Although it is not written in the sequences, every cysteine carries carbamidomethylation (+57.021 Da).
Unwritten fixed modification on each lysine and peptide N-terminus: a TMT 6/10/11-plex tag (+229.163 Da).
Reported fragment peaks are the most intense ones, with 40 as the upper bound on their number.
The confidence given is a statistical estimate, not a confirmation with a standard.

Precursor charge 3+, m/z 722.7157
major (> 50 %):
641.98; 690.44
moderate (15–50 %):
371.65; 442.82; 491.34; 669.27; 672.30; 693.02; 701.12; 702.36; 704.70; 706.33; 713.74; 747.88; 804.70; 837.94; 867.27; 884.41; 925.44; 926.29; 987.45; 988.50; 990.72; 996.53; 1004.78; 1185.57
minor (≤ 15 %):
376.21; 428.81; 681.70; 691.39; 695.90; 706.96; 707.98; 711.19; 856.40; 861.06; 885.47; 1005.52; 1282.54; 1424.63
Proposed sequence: SRPGDAAPPTGEELIEAAR
Probability correct: 99%
Alternative assignments: none found
Backbone bonds with an ion: 8 of 18
Residues whose order the peaks leave open: S1-D5, P9-T10, G11-E13, E16-A18
Peaks accounted for: 371.65 = b5++, 442.82 = b7++, 491.34 = b8++, 641.98 = y12++, 672.30 = y6, 747.88 = b13++, 804.70 = b14++, 856.40 = a7, 861.06 = b15++, 884.41 = b7, 885.47 = b7 M+1, 925.44 = y18++ or b16++, 987.45 = y9, 996.53 = b18++, 1185.57 = y11, 1282.54 = y12, 1424.63 = y14

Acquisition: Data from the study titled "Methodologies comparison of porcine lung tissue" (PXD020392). The sample was taken from Sus scrofa domesticus. Sample details: material: lung tissue; tmt mix: control and hydrogen sulfide inhalation lung samples; fraction: fraction 4. Digestion: trypsin. The spectra come from Orbitrap Fusion Lumos, and fragmentation was by CID. Low-resolution MS/MS; allow 0.5 m/z on fragment masses.